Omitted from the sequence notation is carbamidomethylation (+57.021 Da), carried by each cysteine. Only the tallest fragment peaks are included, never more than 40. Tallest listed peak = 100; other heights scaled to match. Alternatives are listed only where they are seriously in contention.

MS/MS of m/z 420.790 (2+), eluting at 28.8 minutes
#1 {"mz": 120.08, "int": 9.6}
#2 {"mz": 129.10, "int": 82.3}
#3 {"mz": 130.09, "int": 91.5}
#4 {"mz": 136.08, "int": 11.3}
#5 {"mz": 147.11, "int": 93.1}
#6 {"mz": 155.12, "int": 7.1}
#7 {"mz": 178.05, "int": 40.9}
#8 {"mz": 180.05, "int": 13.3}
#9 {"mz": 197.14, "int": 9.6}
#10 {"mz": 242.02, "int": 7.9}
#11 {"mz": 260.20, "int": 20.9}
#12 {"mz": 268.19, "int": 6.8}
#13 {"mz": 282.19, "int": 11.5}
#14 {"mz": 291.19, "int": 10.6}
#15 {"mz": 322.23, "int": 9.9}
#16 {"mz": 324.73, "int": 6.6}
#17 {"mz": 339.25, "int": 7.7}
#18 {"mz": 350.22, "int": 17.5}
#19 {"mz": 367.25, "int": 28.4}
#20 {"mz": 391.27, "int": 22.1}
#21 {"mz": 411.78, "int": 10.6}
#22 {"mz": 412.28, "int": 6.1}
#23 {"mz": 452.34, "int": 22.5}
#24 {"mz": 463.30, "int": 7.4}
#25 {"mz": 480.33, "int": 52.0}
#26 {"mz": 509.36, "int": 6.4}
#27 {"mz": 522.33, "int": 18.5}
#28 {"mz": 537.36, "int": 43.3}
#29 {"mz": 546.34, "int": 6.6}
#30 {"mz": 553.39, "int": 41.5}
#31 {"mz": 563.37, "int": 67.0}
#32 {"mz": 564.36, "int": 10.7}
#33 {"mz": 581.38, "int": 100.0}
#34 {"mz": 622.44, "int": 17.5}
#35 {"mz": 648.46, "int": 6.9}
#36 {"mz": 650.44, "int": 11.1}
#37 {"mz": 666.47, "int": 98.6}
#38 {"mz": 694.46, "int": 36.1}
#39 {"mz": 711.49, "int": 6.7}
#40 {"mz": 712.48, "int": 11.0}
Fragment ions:
y1 +K 147.11
y2 +L 260.20
b3 +PRI 367.25
b4 +L 480.33
b5 +T 581.38
b5^2 291.19
b6 +L 694.46
y1-18 129.10
y1-17 130.09
b3-17 350.22
b4-17 463.30
b5-18 563.37
b5-18^2 282.19
a3 339.25
a4 452.34
a5 553.39
a6 666.47
precursor-18^2 411.78
precursor-17^2 412.28
Shortlist:
1) PRILTLK 95%
Mods: none
Monoisotopic mass: 839.5593 Da
Share of listed intensity explained: 74%
Bond coverage: 4 of 6
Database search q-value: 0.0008
Precursor neutral mass: 839.565 Da

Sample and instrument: The sample was obtained from Mus musculus. Conditions of this sample: strain: RAW 264.7; material: histones from macrophage cell nuclei; extract: acid extraction, chemical acetylation with 13C4,D6-acetic anhydride, tryptic digest; method: nano-LC-MS/MS, Orbitrap, DDA with inclusion list. Protease used: trypsin. Fragmented by HCD.